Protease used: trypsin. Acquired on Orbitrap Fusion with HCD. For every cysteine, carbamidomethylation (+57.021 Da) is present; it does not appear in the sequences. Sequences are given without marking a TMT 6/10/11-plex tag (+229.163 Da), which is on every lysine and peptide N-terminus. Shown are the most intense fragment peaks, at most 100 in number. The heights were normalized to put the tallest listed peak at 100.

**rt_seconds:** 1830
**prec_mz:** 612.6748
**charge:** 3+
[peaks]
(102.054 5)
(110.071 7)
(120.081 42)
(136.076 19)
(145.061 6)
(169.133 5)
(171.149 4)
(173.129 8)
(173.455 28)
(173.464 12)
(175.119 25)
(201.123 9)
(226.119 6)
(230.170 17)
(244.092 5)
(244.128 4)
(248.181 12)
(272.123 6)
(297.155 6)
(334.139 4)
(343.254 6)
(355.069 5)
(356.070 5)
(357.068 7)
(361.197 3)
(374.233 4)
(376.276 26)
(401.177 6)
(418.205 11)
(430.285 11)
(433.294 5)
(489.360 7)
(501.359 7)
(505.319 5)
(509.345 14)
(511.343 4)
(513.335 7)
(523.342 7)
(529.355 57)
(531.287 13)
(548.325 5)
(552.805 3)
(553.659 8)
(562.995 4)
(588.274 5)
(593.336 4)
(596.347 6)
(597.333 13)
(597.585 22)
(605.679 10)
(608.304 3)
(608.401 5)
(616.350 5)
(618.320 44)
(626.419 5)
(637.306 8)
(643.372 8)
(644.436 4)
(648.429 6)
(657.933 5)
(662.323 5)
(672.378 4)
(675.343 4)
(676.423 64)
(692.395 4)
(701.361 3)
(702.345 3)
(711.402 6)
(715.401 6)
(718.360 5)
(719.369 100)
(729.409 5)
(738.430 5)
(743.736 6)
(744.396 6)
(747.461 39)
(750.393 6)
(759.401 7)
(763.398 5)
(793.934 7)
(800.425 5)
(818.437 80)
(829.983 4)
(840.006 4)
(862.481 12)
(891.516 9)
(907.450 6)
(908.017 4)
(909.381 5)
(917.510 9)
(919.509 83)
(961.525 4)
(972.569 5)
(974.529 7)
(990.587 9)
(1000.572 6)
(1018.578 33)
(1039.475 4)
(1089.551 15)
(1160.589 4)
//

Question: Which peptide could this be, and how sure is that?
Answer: LSVFAN(deam)GVVTSIQDR [99%]

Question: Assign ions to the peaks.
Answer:
719.37 → y6
919.51 → b7
818.44 → y7
676.42 → b4
529.36 → b3
618.32 → y5
120.08 → immonium F
747.46 → b5
1018.58 → b8
175.12 → y1
230.17 → whole tag
1089.55 → y10
531.29 → y4
862.48 → b6
430.29 → b2
418.21 → y3
917.51 → y8
891.52 → a7
201.12 → internal VT
990.59 → a8
173.13 → internal VT-CO
501.36 → a3
974.53 → y9
343.25 → b1
648.43 → a4
1000.57 → b8-H2O
401.18 → y3-NH3
272.12 → internal N(deam)GV
800.43 → y7-H2O
244.09 → internal QD
511.34 → b3-H2O
334.14 → internal FAN(deam)
1160.59 → y11
701.36 → y6-H2O
702.35 → y6-NH3

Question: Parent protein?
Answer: ADP-ribosylation factor GTPase-activating protein 3 (ARFGAP3, Q9NP61), residues 499 to 513.

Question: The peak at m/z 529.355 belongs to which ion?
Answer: The peak at m/z 529.355 comes from b3, that is, the first 3 residues (LSV), charge 1+.

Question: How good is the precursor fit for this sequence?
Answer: Theory gives m/z 612.6737; the error is then +1.9 ppm.

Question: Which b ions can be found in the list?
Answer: b1, b2, b3, b4, b5, b6, b7 and b8.